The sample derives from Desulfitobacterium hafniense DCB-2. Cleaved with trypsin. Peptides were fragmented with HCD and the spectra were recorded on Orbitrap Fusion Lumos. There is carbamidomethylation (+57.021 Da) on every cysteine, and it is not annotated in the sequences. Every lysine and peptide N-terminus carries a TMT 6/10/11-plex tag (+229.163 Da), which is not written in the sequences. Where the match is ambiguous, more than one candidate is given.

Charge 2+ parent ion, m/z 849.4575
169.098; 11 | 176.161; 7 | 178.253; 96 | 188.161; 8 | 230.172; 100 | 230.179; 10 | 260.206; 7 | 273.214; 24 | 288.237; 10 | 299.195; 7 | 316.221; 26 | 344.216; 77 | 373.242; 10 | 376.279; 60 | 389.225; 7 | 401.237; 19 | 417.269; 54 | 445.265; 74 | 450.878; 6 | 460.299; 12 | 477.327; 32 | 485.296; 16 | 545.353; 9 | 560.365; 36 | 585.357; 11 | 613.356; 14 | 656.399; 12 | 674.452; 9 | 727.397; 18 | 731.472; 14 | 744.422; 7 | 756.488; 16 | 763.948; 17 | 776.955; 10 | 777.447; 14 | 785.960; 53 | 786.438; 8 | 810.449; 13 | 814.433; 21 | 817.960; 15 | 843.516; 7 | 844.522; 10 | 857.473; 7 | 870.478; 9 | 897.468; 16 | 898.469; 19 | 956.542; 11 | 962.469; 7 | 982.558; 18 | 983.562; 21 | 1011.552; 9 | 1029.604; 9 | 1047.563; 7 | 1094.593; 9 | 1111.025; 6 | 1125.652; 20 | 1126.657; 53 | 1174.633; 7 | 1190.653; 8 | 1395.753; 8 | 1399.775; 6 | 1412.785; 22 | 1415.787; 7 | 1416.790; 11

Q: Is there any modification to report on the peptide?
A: Yes. Modification entry: oxidation on M7 and oxidation on M9.

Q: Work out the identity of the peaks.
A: {"376.279": "y1 +K", "477.327": "y2 +T", "344.216": "b1 +N", "445.265": "b2 +T", "613.356": "b4 +PA", "727.397": "b5 +N", "814.433": "b6 +S", "460.299": "y2-NH3", "560.365": "y3-CH4SO", "897.468": "b7-CH4SO", "316.221": "a1", "417.269": "a2", "585.357": "a4", "786.438": "a6", "230.172": "intact tag"}

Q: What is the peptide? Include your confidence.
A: NTPANSM[Oxidation]IM[Oxidation]TK
How sure: confident
Lower-ranked matches: none found

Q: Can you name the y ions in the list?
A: y1 and y2.

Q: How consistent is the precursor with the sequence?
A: The computed m/z is 849.4520; the error is therefore +6.5 ppm.